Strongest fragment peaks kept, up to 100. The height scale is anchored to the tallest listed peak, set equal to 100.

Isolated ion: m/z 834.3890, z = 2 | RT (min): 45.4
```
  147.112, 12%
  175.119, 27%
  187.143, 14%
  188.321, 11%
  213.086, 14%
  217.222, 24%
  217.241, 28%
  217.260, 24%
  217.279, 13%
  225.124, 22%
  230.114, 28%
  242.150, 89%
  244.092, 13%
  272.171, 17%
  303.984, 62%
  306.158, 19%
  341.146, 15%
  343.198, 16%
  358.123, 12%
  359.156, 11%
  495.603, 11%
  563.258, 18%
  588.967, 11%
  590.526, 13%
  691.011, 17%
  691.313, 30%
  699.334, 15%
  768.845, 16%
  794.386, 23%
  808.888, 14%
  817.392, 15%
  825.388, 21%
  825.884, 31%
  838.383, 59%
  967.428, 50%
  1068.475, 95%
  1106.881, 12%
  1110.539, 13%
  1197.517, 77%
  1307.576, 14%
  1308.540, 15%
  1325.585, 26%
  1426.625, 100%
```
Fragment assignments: y1 +R at 175.119 | y2 +M at 306.158 | y4 +EQ at 563.258 | y5 +Q at 691.313 | y6 +F at 838.383 | y7 +E at 967.428 | y8 +T at 1068.475 | y9 +E at 1197.517 | y10 +Q at 1325.585 | y11 +T at 1426.625 | b2 +LQ at 242.150 | b3 +T at 343.198 | y10-H2O at 1307.576 | y10-NH3 at 1308.540 | y12-H2O++ at 768.845 | b2-NH3 at 225.124 | precursor-H2O++ at 825.388 | precursor-NH3++ at 825.884 | internal-QT at 230.114 | internal-TQE-H2O at 341.146 | internal-TQE at 359.156
Top hit: LQTQETEFQEQMR [99%]
Mods: none | Calculated monoisotopic mass: 1666.7621 Da | Protein match: Golgin A4 (GOLGA4, A0A3Q1N365) | Protein's organism: Bos taurus

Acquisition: Derived from Bos taurus. Conditions of this sample: material: testes parenchyma. The digest was prepared with trypsin. Instrument: Q Exactive; fragmentation: HCD.